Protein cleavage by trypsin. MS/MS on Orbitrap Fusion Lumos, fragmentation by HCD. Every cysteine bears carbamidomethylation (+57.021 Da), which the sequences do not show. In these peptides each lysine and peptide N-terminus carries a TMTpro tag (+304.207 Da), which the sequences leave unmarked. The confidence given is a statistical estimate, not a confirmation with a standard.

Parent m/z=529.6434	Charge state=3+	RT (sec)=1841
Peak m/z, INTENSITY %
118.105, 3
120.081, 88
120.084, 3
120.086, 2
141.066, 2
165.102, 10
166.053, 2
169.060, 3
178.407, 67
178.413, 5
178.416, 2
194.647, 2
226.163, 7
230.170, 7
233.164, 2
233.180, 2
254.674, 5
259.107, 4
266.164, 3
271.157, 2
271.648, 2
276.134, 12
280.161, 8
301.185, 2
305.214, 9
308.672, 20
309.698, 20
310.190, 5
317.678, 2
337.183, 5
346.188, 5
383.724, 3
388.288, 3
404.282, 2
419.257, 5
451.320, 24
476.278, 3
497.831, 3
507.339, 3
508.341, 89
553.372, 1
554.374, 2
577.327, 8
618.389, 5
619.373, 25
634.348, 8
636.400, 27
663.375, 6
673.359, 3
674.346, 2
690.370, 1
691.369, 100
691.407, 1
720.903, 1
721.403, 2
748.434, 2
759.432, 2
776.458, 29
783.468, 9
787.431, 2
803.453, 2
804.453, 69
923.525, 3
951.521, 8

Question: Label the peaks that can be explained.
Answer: 451.320: y1; 226.163: y1(2+); 508.341: y2; 254.674: y2(2+); 636.400: y3; 783.468: y4; 419.257: b1; 476.278: b2; 577.327: b3; 634.348: b4; 691.369: b5; 804.453: b6; 951.521: b7; 618.389: y3-H2O; 619.373: y3-NH3; 310.190: y3-NH3(2+); 383.724: y4-NH3(2+); 673.359: b5-H2O; 674.346: b5-NH3; 787.431: b6-NH3; 663.375: a5; 776.458: a6; 923.525: a7; 276.134: FQ internal; 120.081: imm. F; 305.214: whole tag

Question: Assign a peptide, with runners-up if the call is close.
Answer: NGTGGLFQGK
Chance of being right: 0.99

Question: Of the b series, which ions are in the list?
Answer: b1, b2, b3, b4, b5, b6 and b7.

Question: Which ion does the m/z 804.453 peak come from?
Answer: That peak, m/z 804.453, is b6: the first 6 residues (NGTGGL), charge 1+.

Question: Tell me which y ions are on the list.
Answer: y1, y2, y3 and y4.